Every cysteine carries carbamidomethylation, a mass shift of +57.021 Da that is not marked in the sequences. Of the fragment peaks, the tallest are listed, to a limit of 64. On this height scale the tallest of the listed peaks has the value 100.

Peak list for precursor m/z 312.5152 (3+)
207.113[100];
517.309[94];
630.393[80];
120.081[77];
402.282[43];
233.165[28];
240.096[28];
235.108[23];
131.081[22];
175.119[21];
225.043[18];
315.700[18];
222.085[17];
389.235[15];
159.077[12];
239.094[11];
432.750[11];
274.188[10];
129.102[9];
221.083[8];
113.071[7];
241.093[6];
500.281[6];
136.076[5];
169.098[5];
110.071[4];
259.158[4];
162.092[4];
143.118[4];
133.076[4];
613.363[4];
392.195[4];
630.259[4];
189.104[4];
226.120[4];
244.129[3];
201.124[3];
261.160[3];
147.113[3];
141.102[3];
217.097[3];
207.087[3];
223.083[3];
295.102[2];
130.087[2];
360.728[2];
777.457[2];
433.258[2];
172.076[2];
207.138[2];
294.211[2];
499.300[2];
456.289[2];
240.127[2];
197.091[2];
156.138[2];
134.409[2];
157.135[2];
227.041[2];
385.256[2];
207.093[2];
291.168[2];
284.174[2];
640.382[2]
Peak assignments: y1 (175.119); y2 (274.188); y3 (402.282); y4 (517.309); y4 2+ (259.158); y5 (630.393); y5 2+ (315.700); y6 (777.457); y6 2+ (389.235); y7 2+ (432.750); b2 (159.077); y3-NH3 (385.256); y4-H2O (499.300); y4-NH3 (500.281); y5-NH3 (613.363); a2 (131.081); int SF-CO (207.113); int SF-H2O (217.097); int FI-CO (233.165); int SF (235.108); int DK (244.129); int FI (261.160); imm F (120.081)
Matches: {"ASFIDKVR": "99%"}
Modifications: none; Chemical formula: C42H70N12O12; Calculated mass: 934.5236 Da; Precursor mass error: +0.2 ppm

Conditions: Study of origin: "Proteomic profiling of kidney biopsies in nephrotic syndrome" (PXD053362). The biological material was derived from Homo sapiens. Conditions of this sample: material: laser-microdissected kidney biopsy tissue (FFPE); clinical group: idiopathic nephrotic syndrome. Cleaved with trypsin. Spectra were acquired by HCD fragmentation; the instrument was Orbitrap Exploris 480.